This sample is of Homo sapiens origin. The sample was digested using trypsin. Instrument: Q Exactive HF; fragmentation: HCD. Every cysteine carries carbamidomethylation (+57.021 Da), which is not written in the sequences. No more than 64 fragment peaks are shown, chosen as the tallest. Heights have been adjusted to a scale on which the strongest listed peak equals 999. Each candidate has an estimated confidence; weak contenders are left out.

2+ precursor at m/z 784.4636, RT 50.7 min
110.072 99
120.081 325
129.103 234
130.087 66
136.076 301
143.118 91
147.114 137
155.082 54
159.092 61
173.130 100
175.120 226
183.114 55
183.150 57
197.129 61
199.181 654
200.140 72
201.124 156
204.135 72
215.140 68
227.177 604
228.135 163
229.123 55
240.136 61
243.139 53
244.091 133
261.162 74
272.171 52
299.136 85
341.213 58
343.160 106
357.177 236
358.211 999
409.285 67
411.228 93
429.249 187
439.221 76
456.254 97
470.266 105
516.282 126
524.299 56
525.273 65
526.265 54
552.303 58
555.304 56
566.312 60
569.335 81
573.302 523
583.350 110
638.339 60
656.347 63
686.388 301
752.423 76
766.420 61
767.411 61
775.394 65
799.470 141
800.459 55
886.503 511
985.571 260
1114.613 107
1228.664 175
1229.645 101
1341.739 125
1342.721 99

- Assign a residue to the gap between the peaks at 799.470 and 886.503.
  Subtraction gives 87.033, which matches the residue mass of serine (S) (87.032).

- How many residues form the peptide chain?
  Peptide length = 16 residues.

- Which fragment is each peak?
  y1 +K = 147.114 | y2 +G = 204.135 | y4 +PG = 358.211 | y5 +A = 429.249 | y6 +S = 516.282 | y7 +G = 573.302 | y8 +L = 686.388 | y9 +L = 799.470 | y10 +S = 886.503 | y11 +V = 985.571 | y12 +E = 1114.613 | y13 +N = 1228.664 | y14 +L = 1341.739 | b2 +LI = 227.177 | b5 +LNE = 583.350 | y1-H2O = 129.103 | y1-NH3 = 130.087 | b7-NH3 = 752.423 | a2 = 199.181 | int. PG = 155.082 | int. SL-CO = 173.130 | int. SL-H2O = 183.114 | int. LN-CO = 200.140 | int. SL = 201.124 | int. LN = 228.135 | int. NEV = 343.160 | int. LNE = 357.177 | int. ILNE = 470.266

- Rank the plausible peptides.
  LILNEVSLLGSAPGGK
How sure: 99%